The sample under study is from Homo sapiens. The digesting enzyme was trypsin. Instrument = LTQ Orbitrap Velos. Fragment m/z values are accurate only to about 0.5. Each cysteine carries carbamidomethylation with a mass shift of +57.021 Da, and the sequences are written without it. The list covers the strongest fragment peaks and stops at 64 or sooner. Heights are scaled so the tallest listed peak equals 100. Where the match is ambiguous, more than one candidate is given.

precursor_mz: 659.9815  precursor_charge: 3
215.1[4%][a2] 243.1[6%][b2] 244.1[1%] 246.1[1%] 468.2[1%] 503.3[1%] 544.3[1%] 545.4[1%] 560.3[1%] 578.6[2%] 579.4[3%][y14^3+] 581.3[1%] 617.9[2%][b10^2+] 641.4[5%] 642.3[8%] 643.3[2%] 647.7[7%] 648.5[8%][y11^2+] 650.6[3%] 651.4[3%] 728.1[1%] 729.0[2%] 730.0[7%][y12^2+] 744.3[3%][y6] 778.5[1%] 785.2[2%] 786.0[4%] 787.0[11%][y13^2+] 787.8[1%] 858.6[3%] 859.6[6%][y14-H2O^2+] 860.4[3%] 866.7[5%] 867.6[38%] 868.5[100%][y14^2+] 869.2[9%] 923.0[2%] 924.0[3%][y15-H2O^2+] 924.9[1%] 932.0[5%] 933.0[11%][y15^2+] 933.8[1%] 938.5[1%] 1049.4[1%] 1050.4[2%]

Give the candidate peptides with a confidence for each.
LEYNYNSHNVYIMADK[Label:2H(4)] - secure, 99%

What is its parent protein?
Green fluorescent protein (GFP, P42212, Aequorea victoria), residues 141 to 156.

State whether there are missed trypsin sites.
No missed sites.

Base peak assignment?
The ion y14^2+ gives the peak at m/z 868.5; it corresponds to the last 14 residues (YNYNSHNVYIMADK), charge 2+.

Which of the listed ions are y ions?
y6, y11, y12, y13, y14 and y15.